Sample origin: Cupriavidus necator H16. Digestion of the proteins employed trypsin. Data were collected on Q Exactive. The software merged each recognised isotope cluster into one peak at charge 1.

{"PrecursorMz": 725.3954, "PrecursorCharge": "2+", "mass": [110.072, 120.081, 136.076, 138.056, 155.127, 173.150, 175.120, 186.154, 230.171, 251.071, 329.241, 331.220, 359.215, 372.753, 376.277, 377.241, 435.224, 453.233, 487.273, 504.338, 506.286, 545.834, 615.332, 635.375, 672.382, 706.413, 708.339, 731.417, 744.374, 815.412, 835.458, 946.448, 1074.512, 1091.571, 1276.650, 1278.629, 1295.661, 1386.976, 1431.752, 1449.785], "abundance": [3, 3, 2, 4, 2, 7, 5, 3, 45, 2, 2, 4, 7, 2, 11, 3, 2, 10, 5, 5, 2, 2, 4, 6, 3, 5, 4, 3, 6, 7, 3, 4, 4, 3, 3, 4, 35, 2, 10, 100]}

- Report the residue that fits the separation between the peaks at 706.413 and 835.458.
  Here the gap is 129.045, a match for glutamate (E) with its residue mass of 129.043.

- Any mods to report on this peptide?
  Yes, record a TMT 6/10/11-plex tag on the N-terminus and a TMT 6/10/11-plex tag on K8.

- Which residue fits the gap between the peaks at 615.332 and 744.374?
  Spacing 129.042 -> glutamate (E), residue mass 129.043.

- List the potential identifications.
  (tmt)-EQQEAMQK(tmt)
Certainty: 99%

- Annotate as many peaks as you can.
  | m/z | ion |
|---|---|
| 230.171 | intact tag |
| 331.220 | a1 |
| 359.215 | b1 |
| 376.277 | y1 |
| 487.273 | b2 |
| 504.338 | y2 |
| 615.332 | b3 |
| 635.375 | y3 |
| 706.413 | y4 |
| 744.374 | b4 |
| 815.412 | b5 |
| 835.458 | y5 |
| 946.448 | b6 |
| 1074.512 | b7 |
| 1091.571 | y7 |
| 1449.785 | precursor |

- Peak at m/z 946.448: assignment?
  Ion: b6. m/z: 946.448. Corresponds to the first 6 residues (EQQEAM), charge 1+.

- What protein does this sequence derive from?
  30S ribosomal protein S1 (rpsA, Q0KDH6), residues 531 to 538.

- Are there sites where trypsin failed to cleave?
  None present.